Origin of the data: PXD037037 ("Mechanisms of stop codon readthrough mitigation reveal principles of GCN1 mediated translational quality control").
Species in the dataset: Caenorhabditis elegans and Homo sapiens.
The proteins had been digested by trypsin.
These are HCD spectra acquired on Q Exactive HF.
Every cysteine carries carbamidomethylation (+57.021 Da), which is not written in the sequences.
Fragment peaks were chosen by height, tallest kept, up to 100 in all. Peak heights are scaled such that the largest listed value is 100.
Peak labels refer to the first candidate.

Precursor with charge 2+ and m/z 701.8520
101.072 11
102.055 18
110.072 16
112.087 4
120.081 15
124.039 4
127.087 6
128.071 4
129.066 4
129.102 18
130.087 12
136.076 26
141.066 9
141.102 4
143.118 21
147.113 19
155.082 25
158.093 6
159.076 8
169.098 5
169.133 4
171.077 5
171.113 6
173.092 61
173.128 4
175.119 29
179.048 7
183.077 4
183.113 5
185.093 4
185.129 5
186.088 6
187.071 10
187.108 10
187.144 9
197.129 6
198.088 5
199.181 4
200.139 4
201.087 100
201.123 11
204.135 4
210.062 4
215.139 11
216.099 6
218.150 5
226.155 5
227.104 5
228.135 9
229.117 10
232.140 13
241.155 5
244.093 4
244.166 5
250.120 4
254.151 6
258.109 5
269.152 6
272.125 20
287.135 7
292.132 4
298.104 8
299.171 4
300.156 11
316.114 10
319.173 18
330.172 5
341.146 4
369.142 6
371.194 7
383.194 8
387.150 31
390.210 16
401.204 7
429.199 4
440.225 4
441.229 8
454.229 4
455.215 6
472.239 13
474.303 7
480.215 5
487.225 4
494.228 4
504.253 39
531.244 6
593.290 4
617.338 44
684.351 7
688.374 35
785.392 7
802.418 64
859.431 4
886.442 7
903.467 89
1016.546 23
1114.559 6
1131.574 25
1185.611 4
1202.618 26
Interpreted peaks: imm. E = 102.06 | imm. R-NH3 = 112.09 | int. AS-H2O = 141.07 | y1-NH3 = 158.09 | int. AS = 159.08 | a2 = 173.09 | y1 = 175.12 | b2-H2O = 183.08 | int. AL = 185.13 | int. NA = 186.09 | int. AD = 187.07 | int. LT-CO = 187.14 | int. LT-H2O = 197.13 | int. TN-H2O = 198.09 | int. LN-CO = 200.14 | b2 = 201.09 | int. DL-CO = 201.12 | int. LT = 215.14 | int. TN = 216.10 | int. LN = 228.14 | int. DL = 229.12 | y2 = 232.14 | b3 = 272.13 | int. TNA = 287.14 | int. EAD-H2O = 298.10 | int. NAL = 299.17 | int. ADL = 300.16 | int. EAD = 316.11 | y3 = 319.17 | b4-H2O = 369.14 | b4 = 387.15 | y4 = 390.21 | int. ADLT = 401.20 | int. EADL = 429.20 | y5-NH3 = 487.23 | y5 = 504.25 | y6 = 617.34 | y7 = 688.37 | y8-NH3 = 785.39 | y8 = 802.42 | y9-NH3 = 886.44 | y9 = 903.47 | y10 = 1016.55 | y11-NH3 = 1114.56 | y11 = 1131.57 | y12 = 1202.62
Possible sequences:
1) AEADLTNALNASGR [99%]
Precursor mass error: +3.3 ppm
Explained intensity: 68%
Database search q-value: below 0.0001
Taxon: Caenorhabditis elegans
Measured neutral mass: 1401.689 Da